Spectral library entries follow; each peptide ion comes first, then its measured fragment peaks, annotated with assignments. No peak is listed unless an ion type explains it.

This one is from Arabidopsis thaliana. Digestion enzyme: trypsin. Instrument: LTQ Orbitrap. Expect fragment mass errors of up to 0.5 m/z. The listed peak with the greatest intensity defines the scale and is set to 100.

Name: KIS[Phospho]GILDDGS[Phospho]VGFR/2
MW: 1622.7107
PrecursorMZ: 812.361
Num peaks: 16
379.29 2 y3
478.26 2 y4
594.38 1 b6-H3PO4
604.49 4 y6-H3PO4
692.35 2 b6
702.40 1 y6
709.55 3 b7-H3PO4
763.55 100 precursor-H3PO4^2
834.39 1 y8-H3PO4
922.54 4 b8
932.39 3 y8
1045.42 2 y9
1117.72 2 y11-H3PO4
1147.46 1 b11-H3PO4
1215.55 4 y11
1216.59 2 y11 M+1
Estimated confidence: 0.99

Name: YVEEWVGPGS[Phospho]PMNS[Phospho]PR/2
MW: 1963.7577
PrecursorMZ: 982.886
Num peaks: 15
521.18 4 b4
553.12 3 y4
707.33 9 b5
781.35 16 y6
806.34 26 b6
863.49 6 b7
933.75 46 precursor-H3PO4^2
1005.43 7 y8
1061.42 18 y10-H3PO4
1102.51 20 y9
1141.53 7 y10-H2O
1159.38 100 y10
1258.50 14 y11
1444.58 7 y12
1526.55 6 b13
Estimated confidence: 0.99